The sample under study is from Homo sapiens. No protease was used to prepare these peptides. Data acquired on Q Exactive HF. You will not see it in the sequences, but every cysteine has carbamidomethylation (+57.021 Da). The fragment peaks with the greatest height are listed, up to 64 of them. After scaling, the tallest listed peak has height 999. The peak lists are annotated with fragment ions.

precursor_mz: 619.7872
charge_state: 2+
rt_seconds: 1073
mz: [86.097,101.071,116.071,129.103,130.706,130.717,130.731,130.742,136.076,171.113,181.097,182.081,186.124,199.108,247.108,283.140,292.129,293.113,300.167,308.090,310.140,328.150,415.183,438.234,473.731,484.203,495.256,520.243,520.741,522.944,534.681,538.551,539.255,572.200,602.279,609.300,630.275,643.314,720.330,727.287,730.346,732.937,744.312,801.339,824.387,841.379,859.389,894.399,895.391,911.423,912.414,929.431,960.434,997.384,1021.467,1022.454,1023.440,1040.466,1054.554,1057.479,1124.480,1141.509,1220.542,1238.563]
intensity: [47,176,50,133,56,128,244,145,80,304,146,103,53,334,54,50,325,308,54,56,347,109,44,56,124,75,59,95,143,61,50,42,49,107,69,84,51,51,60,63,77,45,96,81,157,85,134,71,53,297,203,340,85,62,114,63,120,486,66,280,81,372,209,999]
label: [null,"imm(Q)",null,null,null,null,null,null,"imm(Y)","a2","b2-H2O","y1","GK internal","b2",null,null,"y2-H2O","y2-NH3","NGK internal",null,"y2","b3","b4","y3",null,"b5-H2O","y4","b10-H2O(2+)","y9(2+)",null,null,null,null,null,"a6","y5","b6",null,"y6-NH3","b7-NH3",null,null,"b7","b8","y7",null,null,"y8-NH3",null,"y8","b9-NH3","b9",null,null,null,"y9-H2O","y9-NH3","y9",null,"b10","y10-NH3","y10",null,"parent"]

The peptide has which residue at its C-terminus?
Tyrosine, written Y.

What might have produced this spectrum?
#1 PTESSQNGKQY, 0.99

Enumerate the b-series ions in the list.
b2, b3, b4, b6, b7, b8, b9 and b10.